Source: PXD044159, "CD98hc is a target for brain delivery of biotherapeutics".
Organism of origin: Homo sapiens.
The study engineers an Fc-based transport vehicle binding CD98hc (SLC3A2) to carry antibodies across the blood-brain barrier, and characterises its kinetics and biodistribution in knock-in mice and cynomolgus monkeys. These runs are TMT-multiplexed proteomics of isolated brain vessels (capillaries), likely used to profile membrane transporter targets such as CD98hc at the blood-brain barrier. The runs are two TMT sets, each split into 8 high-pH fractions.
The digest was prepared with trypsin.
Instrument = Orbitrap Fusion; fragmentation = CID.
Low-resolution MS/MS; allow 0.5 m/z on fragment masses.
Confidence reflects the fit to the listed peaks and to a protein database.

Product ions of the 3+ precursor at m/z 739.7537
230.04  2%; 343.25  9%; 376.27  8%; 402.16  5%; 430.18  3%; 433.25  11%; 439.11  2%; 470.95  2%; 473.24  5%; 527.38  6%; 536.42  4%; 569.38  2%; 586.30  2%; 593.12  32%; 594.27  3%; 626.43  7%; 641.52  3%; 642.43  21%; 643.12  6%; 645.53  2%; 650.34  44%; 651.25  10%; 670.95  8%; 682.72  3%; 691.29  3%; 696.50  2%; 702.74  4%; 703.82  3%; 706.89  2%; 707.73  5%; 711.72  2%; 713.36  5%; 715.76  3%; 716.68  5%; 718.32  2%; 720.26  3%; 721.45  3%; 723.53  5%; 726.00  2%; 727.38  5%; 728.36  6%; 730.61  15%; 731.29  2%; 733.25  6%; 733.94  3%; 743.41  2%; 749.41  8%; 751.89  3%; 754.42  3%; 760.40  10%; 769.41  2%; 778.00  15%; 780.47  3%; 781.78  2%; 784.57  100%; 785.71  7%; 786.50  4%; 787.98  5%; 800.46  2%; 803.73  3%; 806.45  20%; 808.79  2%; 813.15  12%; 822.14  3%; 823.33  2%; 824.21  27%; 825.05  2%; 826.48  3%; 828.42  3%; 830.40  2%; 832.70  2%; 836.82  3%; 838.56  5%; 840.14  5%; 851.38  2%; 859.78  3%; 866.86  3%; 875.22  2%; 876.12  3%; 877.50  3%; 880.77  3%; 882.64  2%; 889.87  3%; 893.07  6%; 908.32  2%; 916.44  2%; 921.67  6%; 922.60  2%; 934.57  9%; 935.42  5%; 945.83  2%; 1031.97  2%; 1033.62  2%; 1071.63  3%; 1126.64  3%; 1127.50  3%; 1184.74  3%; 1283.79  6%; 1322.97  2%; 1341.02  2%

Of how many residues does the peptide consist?
Residue count: 17.

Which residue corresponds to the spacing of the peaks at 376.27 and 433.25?
The spacing of 56.98 matches glycine (G), whose residue mass is 57.02.

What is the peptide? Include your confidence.
* (+229.16)-IPTGQLTMIVGQVGC(+57.02)GK(+229.16) | 0.99

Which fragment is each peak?
343.25 is b1, 376.27 is y1, 433.25 is y2, 593.12 is b9++, 642.43 is b10++, 650.34 is y4, 651.25 is y4 isotope, 670.95 is b11++, 749.41 is y5, 784.57 is b13++, 813.15 is b14++, 877.50 is y6, 916.44 is y7-H2O, 934.57 is y7, 935.42 is y7 isotope, 1033.62 is y8, 1071.63 is b8, 1184.74 is b9, 1283.79 is b10

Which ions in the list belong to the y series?
y1, y2, y4, y5, y6, y7 and y8.

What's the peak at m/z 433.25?
m/z 433.25 is assigned as y2, that is, the last 2 residues (GK), charge 1+.

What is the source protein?
ATP-binding cassette sub-family C member 9 (ABCC9, O60706), residues 695 to 711.